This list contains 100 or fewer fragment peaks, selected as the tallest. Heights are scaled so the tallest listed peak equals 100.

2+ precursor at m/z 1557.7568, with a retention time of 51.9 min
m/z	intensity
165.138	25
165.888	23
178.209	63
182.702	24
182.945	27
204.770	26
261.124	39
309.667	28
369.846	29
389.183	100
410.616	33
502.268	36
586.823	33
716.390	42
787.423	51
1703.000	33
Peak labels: y(7) at 716.390, y(8) +A at 787.423, b(2) +M[+15.9949]I at 261.124, b(3) +Q at 389.183, b(4) +I at 502.268
Peptide candidates:
1. M[+15.9949]IQIYNTTEEINTAAADLFTAAAQDAIAK, probability 60%
Observed mass: 3113.499 Da

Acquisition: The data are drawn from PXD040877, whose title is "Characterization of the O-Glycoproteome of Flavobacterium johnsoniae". The sample was prepared from Flavobacterium johnsoniae UW101. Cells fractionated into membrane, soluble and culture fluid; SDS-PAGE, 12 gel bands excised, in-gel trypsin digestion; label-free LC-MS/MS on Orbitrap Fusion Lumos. Digestion enzyme: trypsin. Instrument | Orbitrap Fusion Lumos.